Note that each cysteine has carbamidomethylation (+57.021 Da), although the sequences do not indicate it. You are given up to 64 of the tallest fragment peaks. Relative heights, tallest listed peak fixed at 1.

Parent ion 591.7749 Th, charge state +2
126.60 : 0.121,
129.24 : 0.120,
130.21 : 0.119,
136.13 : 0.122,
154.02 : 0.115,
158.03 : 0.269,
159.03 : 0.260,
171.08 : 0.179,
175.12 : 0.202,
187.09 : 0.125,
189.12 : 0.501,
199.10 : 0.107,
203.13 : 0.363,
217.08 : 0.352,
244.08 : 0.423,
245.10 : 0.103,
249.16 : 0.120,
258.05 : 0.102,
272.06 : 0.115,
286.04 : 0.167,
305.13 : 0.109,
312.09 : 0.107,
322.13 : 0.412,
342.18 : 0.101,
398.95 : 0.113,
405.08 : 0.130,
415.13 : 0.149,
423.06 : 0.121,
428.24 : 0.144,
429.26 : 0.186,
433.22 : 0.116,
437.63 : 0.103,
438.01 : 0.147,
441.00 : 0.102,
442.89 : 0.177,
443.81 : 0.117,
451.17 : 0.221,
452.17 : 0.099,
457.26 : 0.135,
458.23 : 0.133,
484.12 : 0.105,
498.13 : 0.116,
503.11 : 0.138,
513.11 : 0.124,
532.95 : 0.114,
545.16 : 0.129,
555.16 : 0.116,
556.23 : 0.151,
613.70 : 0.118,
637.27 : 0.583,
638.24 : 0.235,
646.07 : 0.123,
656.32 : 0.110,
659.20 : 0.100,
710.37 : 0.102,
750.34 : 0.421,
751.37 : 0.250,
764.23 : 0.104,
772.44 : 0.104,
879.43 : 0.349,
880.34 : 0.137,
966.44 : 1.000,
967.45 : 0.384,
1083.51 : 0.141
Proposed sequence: SESELWEFR
Assignment confidence: 0.99
Alternatives: -
PTMs: none
Molecular formula: C53H75N13O18
Monoisotopic mass: 1181.5353 Da
Bonds covered: 7 of 8
Protein: Glycosyl transferase, group 1 (Tery_1360, Q116A2)
Protein's organism: Trichodesmium erythraeum
Precursor neutral mass: 1181.535 Da
Matched peaks:
126.60 : 0.121 "n/a",
129.24 : 0.120 "n/a",
130.21 : 0.119 "n/a",
136.13 : 0.122 "n/a",
154.02 : 0.115 "n/a",
158.03 : 0.269 "y1-NH3",
159.03 : 0.260 "W immonium",
171.08 : 0.179 "n/a",
175.12 : 0.202 "y1",
187.09 : 0.125 "n/a",
189.12 : 0.501 "a2",
199.10 : 0.107 "b2-H2O",
203.13 : 0.363 "n/a",
217.08 : 0.352 "b2",
244.08 : 0.423 "n/a",
245.10 : 0.103 "n/a",
249.16 : 0.120 "n/a",
258.05 : 0.102 "n/a",
272.06 : 0.115 "n/a",
286.04 : 0.167 "b3-H2O",
305.13 : 0.109 "y2-NH3",
312.09 : 0.107 "n/a",
322.13 : 0.412 "y2",
342.18 : 0.101 "n/a",
398.95 : 0.113 "n/a",
405.08 : 0.130 "n/a",
415.13 : 0.149 "b4-H2O",
423.06 : 0.121 "n/a",
428.24 : 0.144 "n/a",
429.26 : 0.186 "n/a",
433.22 : 0.116 "b4 or y3-H2O",
437.63 : 0.103 "n/a",
438.01 : 0.147 "n/a",
441.00 : 0.102 "n/a",
442.89 : 0.177 "n/a",
443.81 : 0.117 "n/a",
451.17 : 0.221 "y3",
452.17 : 0.099 "n/a",
457.26 : 0.135 "n/a",
458.23 : 0.133 "n/a",
484.12 : 0.105 "n/a",
498.13 : 0.116 "n/a",
503.11 : 0.138 "n/a",
513.11 : 0.124 "n/a",
532.95 : 0.114 "n/a",
545.16 : 0.129 "n/a",
555.16 : 0.116 "n/a",
556.23 : 0.151 "n/a",
613.70 : 0.118 "n/a",
637.27 : 0.583 "y4",
638.24 : 0.235 "y4 iso1",
646.07 : 0.123 "n/a",
656.32 : 0.110 "n/a",
659.20 : 0.100 "n/a",
710.37 : 0.102 "n/a",
750.34 : 0.421 "y5",
751.37 : 0.250 "y5 iso1",
764.23 : 0.104 "n/a",
772.44 : 0.104 "n/a",
879.43 : 0.349 "y6",
880.34 : 0.137 "y6 iso1",
966.44 : 1.000 "y7",
967.45 : 0.384 "y7 iso1",
1083.51 : 0.141 "n/a"

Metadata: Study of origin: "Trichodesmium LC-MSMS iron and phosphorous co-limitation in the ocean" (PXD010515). The material is from Trichodesmium erythraeum IMS101. Sample conditions: strain: IMS101. The digestion used trypsin. Acquisition was done on Orbitrap Fusion. Expect fragment mass errors of up to 0.5 m/z.